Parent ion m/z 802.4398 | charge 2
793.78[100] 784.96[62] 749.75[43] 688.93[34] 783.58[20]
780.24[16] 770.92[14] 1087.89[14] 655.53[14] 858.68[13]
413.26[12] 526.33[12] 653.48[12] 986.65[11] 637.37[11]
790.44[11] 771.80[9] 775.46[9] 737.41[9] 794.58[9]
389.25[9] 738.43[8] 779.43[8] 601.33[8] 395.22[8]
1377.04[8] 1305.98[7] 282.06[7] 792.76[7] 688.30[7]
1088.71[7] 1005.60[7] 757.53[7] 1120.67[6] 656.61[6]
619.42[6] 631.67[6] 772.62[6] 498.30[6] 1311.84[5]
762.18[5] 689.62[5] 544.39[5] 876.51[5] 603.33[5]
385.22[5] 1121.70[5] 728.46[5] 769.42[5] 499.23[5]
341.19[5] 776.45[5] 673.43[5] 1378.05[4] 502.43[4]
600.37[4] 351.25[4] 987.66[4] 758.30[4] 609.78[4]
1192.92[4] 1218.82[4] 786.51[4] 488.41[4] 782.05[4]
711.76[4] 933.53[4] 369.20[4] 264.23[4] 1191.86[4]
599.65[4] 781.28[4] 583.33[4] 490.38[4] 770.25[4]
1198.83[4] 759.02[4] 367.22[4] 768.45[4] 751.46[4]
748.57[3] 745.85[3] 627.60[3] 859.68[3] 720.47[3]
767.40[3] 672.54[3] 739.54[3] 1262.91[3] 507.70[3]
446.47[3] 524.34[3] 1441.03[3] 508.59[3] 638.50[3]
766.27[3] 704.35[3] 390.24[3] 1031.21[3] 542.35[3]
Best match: QVASMTK[+57.0215]PTTIIEK
Conf.: 65%
Alternative assignments: another sequence or form (35%)
Precursor neutral mass: 1602.865 Da
Marked peaks: y3+ +IEK (389.25) | y4+ +I (502.43) | y5+ +T (603.33) | y6+ +T (704.35) | y8+ +K[+57.0215]P (986.65) | y9+ +T (1087.89) | y10+ +M (1218.82) | y11++ +S (653.48) | y12++ +A (688.93) | y7-H2O+ (783.58) | b3-NH3+ (282.06) | b4-NH3+ (369.20) | b6-H2O+ (600.37) | b6-NH3+ (601.33) | b7-NH3+ (786.51) | b12-NH3+ (1311.84) | a7+ (775.46) | parent-H2O++ (793.78) | y3+ 13C (390.24) | y8+ 13C (987.66) | y9+ 13C (1088.71)

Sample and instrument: Species sampled: Mus musculus. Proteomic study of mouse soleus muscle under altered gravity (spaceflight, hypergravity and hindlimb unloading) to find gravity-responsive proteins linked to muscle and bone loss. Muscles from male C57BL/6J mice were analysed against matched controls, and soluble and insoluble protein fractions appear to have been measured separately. The peptides come from proteins digested with trypsin. Note that the data were acquired on LTQ Orbitrap Elite with CID fragmentation. Fragment tolerance: 0.5 m/z.